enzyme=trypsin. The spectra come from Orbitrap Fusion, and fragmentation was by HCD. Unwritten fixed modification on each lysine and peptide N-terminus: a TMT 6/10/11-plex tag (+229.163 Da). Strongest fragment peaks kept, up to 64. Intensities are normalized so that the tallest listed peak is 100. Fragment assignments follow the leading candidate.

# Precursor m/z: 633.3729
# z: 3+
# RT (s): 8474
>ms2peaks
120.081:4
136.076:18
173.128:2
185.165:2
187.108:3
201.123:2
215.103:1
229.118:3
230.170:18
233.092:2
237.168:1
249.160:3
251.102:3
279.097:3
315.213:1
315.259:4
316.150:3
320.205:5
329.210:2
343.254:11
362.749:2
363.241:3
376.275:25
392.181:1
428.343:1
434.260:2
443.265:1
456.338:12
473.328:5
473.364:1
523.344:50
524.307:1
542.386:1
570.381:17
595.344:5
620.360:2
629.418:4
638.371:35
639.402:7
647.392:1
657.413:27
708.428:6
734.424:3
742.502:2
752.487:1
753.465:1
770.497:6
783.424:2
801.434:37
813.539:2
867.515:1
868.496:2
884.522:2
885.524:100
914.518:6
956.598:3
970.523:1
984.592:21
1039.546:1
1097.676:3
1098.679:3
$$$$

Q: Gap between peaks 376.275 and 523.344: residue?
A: Difference 147.069, in line with phenylalanine (F) (residue mass 147.068).

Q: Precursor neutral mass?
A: Applying (m/z − 1.00728) × 3 yields 1897.097 Da.

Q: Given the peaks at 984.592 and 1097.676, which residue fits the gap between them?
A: For a gap of 113.084, the match is leucine or isoleucine (L/I), with residue mass 113.084.

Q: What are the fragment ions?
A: 376.275 (y1 +K), 523.344 (y2 +F), 638.371 (y3 +D), 801.434 (y4 +Y), 914.518 (y5 +I), 343.254 (b1 +L), 456.338 (b2 +L), 570.381 (b3 +N), 657.413 (b4 +S), 770.497 (b5 +L), 885.524 (b6 +D), 984.592 (b7 +V), 1097.676 (b8 +I), 620.360 (y3-H2O), 783.424 (y4-H2O), 639.402 (b4-H2O), 752.487 (b5-H2O), 753.465 (b5-NH3), 867.515 (b6-H2O), 868.496 (b6-NH3), 315.259 (a1), 428.343 (a2), 542.386 (a3), 629.418 (a4), 742.502 (a5), 956.598 (a7), 173.128 (internal-SL-CO), 187.108 (internal-DV-CO), 201.123 (internal-SL), 215.103 (internal-DV), 229.118 (internal-LD), 251.102 (internal-YD-CO), 279.097 (internal-YD), 316.150 (internal-SLD), 392.181 (internal-IYD), 120.081 (imm. F), 136.076 (imm. Y), 230.170 (tag ion), 1098.679 (b8 isotope)

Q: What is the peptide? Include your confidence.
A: LLNSLDVIYDFK [0.99]

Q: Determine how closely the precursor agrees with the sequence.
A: The calculated m/z equals 633.3728; accordingly, the error equals +0.1 ppm.

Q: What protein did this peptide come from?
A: 26S proteasome non-ATPase regulatory subunit 5 (CG12096, Q9VYG1), residues 365 to 376.

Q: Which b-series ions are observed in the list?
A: b1, b2, b3, b4, b5, b6, b7 and b8.

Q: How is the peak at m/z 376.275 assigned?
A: You are looking at y1 at m/z 376.275, which corresponds to the last residue (K), charge 1+.